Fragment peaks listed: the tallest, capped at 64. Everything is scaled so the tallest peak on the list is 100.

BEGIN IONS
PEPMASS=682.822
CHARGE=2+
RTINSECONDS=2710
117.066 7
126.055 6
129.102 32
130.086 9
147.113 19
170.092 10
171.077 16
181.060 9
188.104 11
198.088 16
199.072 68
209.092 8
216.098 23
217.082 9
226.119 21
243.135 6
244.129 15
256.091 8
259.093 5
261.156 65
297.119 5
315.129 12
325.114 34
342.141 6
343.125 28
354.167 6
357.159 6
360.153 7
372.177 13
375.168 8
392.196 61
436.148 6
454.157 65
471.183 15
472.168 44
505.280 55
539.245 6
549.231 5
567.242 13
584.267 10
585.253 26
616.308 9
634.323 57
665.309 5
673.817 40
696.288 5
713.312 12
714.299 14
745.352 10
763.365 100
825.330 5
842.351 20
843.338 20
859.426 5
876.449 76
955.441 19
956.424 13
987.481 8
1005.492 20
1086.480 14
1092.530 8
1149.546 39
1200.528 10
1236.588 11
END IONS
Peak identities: 147.113 is y1; 261.156 is y2; 392.196 is y3; 505.280 is y4; 634.323 is y5; 763.365 is y6; 876.449 is y7; 1005.492 is y8; 1092.530 is y9; 1149.546 is y10; 1236.588 is y11; 216.098 is b2; 360.153 is b4; 129.102 is y1-H2O; 130.086 is y1-NH3; 244.129 is y2-NH3; 375.168 is y3-NH3; 616.308 is y5-H2O; 745.352 is y6-H2O; 859.426 is y7-NH3; 987.481 is y8-H2O; 198.088 is b2-H2O; 199.072 is b2-NH3; 256.091 is b3-NH3; 342.141 is b4-H2O; 343.125 is b4-NH3; 471.183 is b5-H2O; 472.168 is b5-NH3; 584.267 is b6-H2O; 585.253 is b6-NH3; 713.312 is b7-H2O; 714.299 is b7-NH3; 842.351 is b8-H2O; 843.338 is b8-NH3; 955.441 is b9-H2O; 956.424 is b9-NH3; 1086.480 is b10-H2O; 1200.528 is b11-H2O; 188.104 is a2; 673.817 is prec-H2O²⁺; 217.082 is internal SE; 243.135 is internal EL; 259.093 is internal EE; 354.167 is internal ELE-H2O; 372.177 is internal ELE
Leading candidate: QSGSELEELMNK
Posterior probability: 99%
PTMs: none | Molecular formula: C55H93N15O23S | Monoisotopic mass: 1363.6289 Da | Bond coverage: 11 of 11 | Species: Homo sapiens | Neutral mass: 1363.629 Da | Order not shown by the fragments: none

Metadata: Organism of origin: Homo sapiens. How were the ions fragmented? By HCD.